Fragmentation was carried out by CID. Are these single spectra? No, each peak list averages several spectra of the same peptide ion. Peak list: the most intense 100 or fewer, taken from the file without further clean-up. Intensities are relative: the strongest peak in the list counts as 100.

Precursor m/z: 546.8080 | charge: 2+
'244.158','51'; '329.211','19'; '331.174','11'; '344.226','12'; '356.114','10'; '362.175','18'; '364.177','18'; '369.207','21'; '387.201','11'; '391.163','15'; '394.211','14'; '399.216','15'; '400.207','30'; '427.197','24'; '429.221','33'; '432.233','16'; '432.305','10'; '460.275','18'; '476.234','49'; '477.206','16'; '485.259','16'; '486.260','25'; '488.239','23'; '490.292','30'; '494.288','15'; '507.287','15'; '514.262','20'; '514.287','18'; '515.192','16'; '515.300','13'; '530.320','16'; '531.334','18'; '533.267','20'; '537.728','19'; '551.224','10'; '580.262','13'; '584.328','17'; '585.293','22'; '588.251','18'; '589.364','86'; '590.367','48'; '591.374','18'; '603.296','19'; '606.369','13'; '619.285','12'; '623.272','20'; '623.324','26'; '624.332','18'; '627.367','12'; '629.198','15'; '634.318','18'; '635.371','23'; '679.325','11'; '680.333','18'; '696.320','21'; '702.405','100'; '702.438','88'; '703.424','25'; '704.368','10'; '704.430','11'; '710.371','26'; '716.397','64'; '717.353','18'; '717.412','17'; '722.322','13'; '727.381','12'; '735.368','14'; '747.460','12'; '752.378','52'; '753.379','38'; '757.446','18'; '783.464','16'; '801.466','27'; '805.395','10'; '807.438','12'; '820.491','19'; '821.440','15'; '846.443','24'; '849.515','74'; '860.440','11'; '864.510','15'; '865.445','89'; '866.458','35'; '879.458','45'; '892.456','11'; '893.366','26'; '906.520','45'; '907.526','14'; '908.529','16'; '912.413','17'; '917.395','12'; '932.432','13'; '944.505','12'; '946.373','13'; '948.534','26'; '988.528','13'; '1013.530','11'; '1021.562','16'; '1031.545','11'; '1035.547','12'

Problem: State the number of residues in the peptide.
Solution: 10 residues.

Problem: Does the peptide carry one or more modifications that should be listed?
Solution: Affirmative: deamidation on N2.

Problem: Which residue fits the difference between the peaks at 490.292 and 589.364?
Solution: The gap equals 99.072 and corresponds to valine (V), which has a residue mass of 99.068.

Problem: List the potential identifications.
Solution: AN[Deamidated]GFIVFVPK (0.99)

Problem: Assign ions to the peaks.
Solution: y2 (244.16) | b4 (391.16) | y4 (490.29) | internal FIVF (507.29) | b6-H2O (585.29) | y5 (589.36) | y5 isotope (590.37) | y5 2nd isotope (591.37) | b6 (603.30) | y6 (702.44) | y7 (849.52) | y8 (906.52) | y8 isotope (907.53) | y9 (1021.56)

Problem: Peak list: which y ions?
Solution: y2, y4, y5, y6, y7, y8 and y9.

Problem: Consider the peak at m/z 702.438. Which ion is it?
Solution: The ion y6 accounts for m/z 702.438: the last 6 residues (IVFVPK), charge 1+.

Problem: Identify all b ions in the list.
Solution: b4 and b6.